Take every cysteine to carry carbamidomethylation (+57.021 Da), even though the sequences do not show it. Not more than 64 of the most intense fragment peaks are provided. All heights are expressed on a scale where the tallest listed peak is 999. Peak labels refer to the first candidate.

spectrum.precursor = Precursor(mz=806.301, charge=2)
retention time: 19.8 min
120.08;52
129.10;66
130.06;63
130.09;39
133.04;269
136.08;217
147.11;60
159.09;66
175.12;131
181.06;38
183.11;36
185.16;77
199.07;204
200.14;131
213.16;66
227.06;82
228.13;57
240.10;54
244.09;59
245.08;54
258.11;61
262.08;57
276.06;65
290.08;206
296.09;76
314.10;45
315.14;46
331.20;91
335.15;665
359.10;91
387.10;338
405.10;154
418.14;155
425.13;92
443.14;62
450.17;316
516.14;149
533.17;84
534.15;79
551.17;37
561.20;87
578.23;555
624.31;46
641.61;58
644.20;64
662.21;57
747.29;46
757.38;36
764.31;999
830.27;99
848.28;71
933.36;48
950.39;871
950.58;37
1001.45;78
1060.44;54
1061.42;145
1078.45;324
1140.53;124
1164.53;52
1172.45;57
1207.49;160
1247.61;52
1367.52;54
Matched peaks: y1 175.12, y2 335.15, y3 450.17, y4 578.23, y5 764.31, y6 950.39, y7 1078.45, y8 1207.49, y9 1367.52, b2 245.08, b3 405.10, b4 534.15, b5 662.21, b6 848.28, y4-NH3 561.20, y5-NH3 747.29, y6-NH3 933.36, y7-H2O 1060.44, y7-NH3 1061.42, b2-H2O 227.06, b3-H2O 387.10, b4-H2O 516.14, b5-H2O 644.20, b6-H2O 830.27, int. EQ-H2O 240.10, int. QD 244.09, int. EQ 258.11, int. CE-CO 262.08, int. DC 276.06, int. CE 290.08, int. QW 315.14, int. CEQ 418.14, int. DCEQ 533.17, Imm-C(cam) 133.04, Imm-W 159.09
Ranked matches:
#1 EDCEQWWQDCR	high
Modified residues: only the fixed ones | Calculated mass: 1610.5878 Da | Intensity explained: 76% | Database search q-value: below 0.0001 | Order not fixed by the main ion series: E1-D2

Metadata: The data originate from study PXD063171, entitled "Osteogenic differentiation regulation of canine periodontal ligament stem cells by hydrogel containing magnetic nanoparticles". Organism of origin: Canis lupus lupus. Conditions of this sample: material: periodontal ligament stem cells. enzyme=trypsin. These spectra were measured on Q Exactive.